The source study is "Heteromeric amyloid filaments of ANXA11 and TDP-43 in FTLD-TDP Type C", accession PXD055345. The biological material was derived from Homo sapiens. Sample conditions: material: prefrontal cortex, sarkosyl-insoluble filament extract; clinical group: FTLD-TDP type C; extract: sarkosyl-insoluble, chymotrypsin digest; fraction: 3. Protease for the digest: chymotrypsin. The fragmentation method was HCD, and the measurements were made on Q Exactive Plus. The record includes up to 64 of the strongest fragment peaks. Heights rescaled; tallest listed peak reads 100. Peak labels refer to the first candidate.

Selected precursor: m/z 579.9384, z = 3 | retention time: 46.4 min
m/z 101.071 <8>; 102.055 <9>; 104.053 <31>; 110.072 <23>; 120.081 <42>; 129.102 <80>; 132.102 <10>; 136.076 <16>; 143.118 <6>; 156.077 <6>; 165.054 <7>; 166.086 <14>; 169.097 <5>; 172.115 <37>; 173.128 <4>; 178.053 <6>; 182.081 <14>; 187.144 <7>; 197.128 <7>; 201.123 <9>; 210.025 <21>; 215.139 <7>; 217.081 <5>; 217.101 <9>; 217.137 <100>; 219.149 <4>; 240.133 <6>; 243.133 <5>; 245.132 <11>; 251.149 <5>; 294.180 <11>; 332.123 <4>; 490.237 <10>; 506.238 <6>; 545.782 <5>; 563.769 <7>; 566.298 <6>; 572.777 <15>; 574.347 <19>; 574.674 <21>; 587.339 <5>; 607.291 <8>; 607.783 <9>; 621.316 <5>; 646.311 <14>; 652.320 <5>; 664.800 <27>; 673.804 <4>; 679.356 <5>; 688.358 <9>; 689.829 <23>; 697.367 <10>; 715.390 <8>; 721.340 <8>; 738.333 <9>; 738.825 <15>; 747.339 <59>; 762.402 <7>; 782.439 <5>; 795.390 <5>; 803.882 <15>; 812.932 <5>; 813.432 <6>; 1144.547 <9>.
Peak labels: y1 166.086, y2 294.180, y4 587.339, y9 1144.547, y9++ 572.777, y10++ 646.311, y11++ 689.829, y12++ 747.339, y13++ 803.882, b2 245.132, y9-H2O++ 563.769, y12-H2O++ 738.333, y12-NH3++ 738.825, a2 217.137, imm(Q) 101.071, imm(E) 102.055, imm(M) 104.053, imm(H) 110.072, imm(F) 120.081
Top candidate: MIDSFGNEEQRHKF
Confidence in the match: 0.99
Modified residues: none
Formula: C75H112N22O24S
Mass error: -0.4 ppm
Intensity explained: 47%
Bonds covered: 8 of 13
Observed mass: 1736.793 Da
Order taken from the database: G6-Q10, R11-H12